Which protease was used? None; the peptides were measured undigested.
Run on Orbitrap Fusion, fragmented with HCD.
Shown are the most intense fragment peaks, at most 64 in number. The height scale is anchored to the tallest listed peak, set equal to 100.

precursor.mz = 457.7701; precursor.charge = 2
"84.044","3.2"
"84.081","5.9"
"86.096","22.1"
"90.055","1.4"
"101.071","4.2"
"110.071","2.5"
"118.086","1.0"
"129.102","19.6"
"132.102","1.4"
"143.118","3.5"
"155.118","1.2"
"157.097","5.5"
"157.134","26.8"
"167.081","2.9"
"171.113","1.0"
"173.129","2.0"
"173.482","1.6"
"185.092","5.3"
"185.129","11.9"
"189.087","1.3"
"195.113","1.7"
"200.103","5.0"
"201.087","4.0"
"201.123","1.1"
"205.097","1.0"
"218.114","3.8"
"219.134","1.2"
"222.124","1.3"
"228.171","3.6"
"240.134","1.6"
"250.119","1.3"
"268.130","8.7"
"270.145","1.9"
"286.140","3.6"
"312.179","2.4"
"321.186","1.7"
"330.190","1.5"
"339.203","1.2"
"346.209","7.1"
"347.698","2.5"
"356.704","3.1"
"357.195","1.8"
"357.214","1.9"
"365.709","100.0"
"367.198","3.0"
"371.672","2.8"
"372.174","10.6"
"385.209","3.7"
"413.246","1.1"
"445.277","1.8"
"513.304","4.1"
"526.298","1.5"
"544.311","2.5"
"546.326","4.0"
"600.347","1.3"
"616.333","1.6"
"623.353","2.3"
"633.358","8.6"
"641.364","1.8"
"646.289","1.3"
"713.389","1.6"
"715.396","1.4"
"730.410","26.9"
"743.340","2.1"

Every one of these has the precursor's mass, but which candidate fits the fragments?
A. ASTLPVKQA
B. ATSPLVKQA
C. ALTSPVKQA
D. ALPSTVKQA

Best fit: D
The counts of b and y ions that match are 5 for A, 5 for B, 8 for C and 10 for D.

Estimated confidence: confident
Assigned peaks:
84.04 imm Q-NH3
84.08 imm K-NH3
86.10 imm L/I
90.06 y1
101.07 imm Q
157.10 internal PS-CO
157.13 a2
167.08 internal PS-H2O
173.13 internal TV-CO
185.09 internal PS
185.13 b2
189.09 internal ST
200.10 y2-H2O
201.09 y2-NH3
201.12 internal TV
218.11 y2
228.17 internal VK
268.13 internal PST-H2O
286.14 internal PST
346.21 y3
356.70 y7-H2O++
357.20 y7-NH3++
365.71 y7++
385.21 internal PSTV
413.25 b8++
445.28 y4
513.30 internal PSTVK
546.33 y5
616.33 y6-NH3
633.36 y6
641.36 internal PSTVKQ
713.39 y7-NH3
730.41 y7